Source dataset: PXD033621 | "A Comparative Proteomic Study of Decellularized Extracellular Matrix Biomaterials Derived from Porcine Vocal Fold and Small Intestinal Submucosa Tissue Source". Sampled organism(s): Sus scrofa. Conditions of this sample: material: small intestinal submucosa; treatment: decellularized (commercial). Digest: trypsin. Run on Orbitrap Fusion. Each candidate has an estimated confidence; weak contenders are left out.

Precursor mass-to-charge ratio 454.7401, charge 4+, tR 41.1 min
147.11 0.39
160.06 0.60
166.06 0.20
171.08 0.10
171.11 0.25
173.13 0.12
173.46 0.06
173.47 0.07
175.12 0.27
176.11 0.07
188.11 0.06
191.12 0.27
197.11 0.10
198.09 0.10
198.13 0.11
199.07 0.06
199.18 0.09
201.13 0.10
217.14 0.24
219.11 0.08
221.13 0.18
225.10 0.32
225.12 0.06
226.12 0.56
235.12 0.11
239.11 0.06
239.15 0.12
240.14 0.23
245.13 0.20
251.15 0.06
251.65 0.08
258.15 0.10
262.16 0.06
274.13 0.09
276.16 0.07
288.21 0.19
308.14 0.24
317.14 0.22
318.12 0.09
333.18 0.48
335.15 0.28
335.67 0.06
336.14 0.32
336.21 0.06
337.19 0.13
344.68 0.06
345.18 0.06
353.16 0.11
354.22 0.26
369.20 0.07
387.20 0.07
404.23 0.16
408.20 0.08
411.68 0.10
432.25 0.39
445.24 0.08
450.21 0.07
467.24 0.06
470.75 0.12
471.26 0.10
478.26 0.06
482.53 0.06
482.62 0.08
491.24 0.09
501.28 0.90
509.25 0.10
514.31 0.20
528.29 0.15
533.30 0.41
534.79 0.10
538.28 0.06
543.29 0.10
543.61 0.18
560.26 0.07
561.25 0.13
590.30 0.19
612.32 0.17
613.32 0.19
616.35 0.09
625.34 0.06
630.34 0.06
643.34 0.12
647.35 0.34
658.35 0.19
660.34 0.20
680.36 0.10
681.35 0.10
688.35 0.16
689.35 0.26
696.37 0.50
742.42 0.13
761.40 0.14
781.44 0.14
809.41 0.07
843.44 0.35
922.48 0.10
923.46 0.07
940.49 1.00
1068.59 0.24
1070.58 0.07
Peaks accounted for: 147.11 y1, 171.11 b2, 258.15 y2-H2O, 276.16 y2, 333.18 y3, 335.15 int QSH-H2O, 353.16 int QSH, 354.22 int PQK, 387.20 int TVGE, 408.20 int PFY, 432.25 y4, 450.21 int QSHP, 470.75 y8^2, 478.26 b9-H2O^2, 501.28 int QKPF, 509.25 int PFYT, 533.30 y5, 534.79 y9^2, 590.30 y10-NH3^2, 647.35 y11^2, 696.37 y6, 843.44 y7, 922.48 y8-H2O, 923.46 y8-NH3, 940.49 y8, 1068.59 y9
Interpretation: GLQSHPQKPFYTVGEK
Probability correct: 0.99
Next best: nothing close
Elemental formula: C83H126N22O24
Calculated mass: 1814.9315 Da
Backbone bonds with an ion: 11 of 15
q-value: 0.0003
Neutral mass: 1814.931 Da
Order not fixed by the main ion series: G1-L2, Q3-H5, P6-Q7